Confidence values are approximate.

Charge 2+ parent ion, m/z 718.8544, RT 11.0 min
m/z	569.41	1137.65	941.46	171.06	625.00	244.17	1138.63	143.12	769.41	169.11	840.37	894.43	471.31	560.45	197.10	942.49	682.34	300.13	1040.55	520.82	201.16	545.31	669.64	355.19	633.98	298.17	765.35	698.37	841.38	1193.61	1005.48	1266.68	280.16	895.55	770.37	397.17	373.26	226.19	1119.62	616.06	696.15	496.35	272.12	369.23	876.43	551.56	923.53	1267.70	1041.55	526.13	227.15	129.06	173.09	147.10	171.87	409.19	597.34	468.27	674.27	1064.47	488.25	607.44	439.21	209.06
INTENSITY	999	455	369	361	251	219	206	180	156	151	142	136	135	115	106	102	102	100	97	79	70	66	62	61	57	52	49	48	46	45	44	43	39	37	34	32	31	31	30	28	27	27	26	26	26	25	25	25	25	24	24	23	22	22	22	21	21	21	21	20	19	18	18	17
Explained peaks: y1 = 147.10 | y2 = 244.17 | y3 = 373.26 | y4 = 488.25 | y5 = 545.31 | y6 = 682.34 | y7 = 769.41 | y8 = 840.37 | y9 = 941.46 | y10 = 1040.55 | y10²⁺ = 520.82 | y11 = 1137.65 | y11²⁺ = 569.41 | y12 = 1266.68 | y12²⁺ = 633.98 | b2 = 171.06 | b3 = 300.13 | b4 = 397.17 | b5 = 496.35 | b6 = 597.34 | b11 = 1064.47 | b12 = 1193.61 | y1-H2O = 129.06 | y2-H2O = 226.19 | y3-H2O = 355.19 | y9-H2O = 923.53 | y11-H2O = 1119.62 | y11-H2O²⁺ = 560.45 | y12-H2O²⁺ = 625.00 | a2 = 143.12 | a3 = 272.12 | a4 = 369.23 | a5 = 468.27 | y9²⁺ or y4-NH3 = 471.31 | y7+i = 770.37 | y8+i = 841.38 | y9+i = 942.49 | y10+i = 1041.55 | y11+i = 1138.63 | y12+i = 1267.70
Best candidate: VAEPVTASHGDEPK
Match confidence: 0.99
Alternative assignments: n/a
PTMs: none; Molecular formula: C61H97N17O23; Theoretical neutral mass: 1435.6943 Da; Precursor mass error: -0.1 ppm; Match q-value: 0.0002; Protein match: Protein translocase subunit SecA (secA, B8I1Y5); Taxon: Ruminiclostridium cellulolyticum; Measured neutral mass: 1435.694 Da; Residues whose order the peaks leave open: V1-A2

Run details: Peptides were generated by digestion with trypsin. Run on LTQ Orbitrap Elite, fragmented with HCD. Low-resolution MS/MS; allow 0.5 m/z on fragment masses.